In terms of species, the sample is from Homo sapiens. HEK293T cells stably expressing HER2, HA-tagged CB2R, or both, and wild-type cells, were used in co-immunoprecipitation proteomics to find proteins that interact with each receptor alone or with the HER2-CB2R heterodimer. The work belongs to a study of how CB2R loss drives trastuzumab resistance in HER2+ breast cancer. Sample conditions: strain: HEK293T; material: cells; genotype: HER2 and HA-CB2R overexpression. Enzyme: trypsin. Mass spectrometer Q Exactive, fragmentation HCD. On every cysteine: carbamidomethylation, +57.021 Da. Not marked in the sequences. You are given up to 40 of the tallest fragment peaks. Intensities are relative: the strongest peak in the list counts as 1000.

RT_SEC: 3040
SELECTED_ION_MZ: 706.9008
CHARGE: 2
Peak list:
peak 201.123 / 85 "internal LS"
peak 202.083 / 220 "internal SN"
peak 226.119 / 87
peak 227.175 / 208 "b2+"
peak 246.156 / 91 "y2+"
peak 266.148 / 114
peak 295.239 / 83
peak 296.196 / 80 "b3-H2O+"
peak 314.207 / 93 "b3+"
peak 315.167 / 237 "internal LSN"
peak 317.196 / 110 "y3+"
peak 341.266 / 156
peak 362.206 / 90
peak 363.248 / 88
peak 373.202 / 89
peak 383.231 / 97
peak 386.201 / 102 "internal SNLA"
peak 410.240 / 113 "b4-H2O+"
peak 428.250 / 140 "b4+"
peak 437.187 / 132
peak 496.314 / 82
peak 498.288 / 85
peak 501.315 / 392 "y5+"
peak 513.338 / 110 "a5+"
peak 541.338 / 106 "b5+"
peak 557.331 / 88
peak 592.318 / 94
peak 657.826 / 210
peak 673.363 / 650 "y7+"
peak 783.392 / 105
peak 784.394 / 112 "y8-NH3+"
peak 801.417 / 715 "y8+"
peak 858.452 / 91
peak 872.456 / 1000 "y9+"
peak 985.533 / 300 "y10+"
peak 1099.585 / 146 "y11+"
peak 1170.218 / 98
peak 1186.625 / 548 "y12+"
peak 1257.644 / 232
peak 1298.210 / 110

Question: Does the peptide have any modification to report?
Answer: Modifications to report: none.

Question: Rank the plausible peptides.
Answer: {"LLSNLAQGDALAAR": "99%"}